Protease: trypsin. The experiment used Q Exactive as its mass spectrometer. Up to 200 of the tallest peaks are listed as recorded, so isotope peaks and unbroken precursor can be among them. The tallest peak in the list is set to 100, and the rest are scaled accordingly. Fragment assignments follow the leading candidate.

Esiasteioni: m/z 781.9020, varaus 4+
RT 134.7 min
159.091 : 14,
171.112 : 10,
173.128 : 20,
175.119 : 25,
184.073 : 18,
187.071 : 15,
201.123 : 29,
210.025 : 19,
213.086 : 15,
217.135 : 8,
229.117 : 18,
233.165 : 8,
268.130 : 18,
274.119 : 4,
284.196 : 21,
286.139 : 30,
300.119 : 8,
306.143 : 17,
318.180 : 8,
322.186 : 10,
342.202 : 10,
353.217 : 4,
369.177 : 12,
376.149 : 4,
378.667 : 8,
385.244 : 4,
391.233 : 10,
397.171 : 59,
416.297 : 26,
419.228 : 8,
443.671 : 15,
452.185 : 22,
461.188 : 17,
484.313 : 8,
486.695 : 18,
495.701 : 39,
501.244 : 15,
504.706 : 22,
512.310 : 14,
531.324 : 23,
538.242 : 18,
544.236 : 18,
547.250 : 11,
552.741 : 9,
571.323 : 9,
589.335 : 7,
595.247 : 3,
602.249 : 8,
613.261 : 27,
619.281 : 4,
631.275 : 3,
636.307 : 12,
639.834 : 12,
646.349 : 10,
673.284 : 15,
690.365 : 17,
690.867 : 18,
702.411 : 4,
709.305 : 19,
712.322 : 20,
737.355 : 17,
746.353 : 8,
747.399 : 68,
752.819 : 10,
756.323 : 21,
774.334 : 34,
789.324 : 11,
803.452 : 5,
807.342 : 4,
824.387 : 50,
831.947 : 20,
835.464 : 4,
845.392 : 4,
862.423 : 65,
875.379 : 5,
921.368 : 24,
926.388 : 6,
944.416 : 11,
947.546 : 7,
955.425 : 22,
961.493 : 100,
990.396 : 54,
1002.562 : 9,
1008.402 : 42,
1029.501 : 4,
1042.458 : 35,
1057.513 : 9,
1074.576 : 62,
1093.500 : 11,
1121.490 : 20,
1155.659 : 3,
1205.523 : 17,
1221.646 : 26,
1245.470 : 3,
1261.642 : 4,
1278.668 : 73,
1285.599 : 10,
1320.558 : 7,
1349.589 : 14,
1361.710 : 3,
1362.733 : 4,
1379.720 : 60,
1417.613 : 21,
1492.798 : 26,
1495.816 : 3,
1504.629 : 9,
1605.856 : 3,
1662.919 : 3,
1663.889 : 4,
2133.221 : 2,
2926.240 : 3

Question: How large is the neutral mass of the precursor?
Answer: Computed: 3123.579 Da. Method: (m/z − 1.00728) × 4.

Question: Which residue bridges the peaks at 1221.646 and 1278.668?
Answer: Observed difference: 57.022. Matching residue: glycine (G). Residue mass: 57.021.

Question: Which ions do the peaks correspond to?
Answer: 175.12 [y1 +R], 416.30 [y3 +LK], 531.32 [y4 +D], 646.35 [y5 +D], 747.40 [y6 +T], 862.42 [y7 +D], 961.49 [y8 +V], 1074.58 [y9 +I], 1221.65 [y10 +F], 1278.67 [y11 +G], 639.83 [y11(2+)], 1379.72 [y12 +T], 690.37 [y12(2+)], 1492.80 [y13 +L], 803.45 [y14(2+) +L], 1662.92 [y15 +G], 831.95 [y15(2+)], 1002.56 [y18(2+) +LDI], 602.25 [b5], 673.28 [b6 +A], 774.33 [b7 +T], 921.37 [b8 +M[Oxidation]], 461.19 [b8(2+)], 1008.40 [b9 +S], 504.71 [b9(2+)], 1121.49 [b10 +I], 1349.59 [b12 +LD], 845.39 [y7-NH3], 1261.64 [y11-NH3], 1361.71 [y12-H2O], 184.07 [b2-H2O], 756.32 [b7-H2O], 378.67 [b7-H2O(2+)], 452.19 [b8-H2O(2+)], 990.40 [b9-H2O], 495.70 [b9-H2O(2+)], 552.74 [b10-NH3(2+)], 1285.60 [b12-CH4SO], 171.11 [internal IG], 173.13 [internal SI-CO], 187.07 [internal DA], 201.12 [internal SI], 229.12 [internal LD], 284.20 [internal IGL], 286.14 [internal DIG], 306.14 [internal TGF], 318.18 [internal GFI], 342.20 [internal ILD], 385.24 [internal GLLT], 419.23 [internal LTGF], 690.87 [y12(2+)+i]

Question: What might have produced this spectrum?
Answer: NSERDATM[Oxidation]SILDIGLLTGFIVDTDDLKR
Assignment confidence: 99%
Not ruled out: none found

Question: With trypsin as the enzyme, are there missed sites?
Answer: 2, located after R4 and K27.

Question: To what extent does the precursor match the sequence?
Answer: Against the calculated m/z of 781.9012, the error is +1.0 ppm.

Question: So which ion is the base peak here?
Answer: Peak m/z 961.493 -> y8: the last 8 residues (VDTDDLKR), charge 1+.

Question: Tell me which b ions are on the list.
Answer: b5, b6, b7, b8, b9, b10 and b12.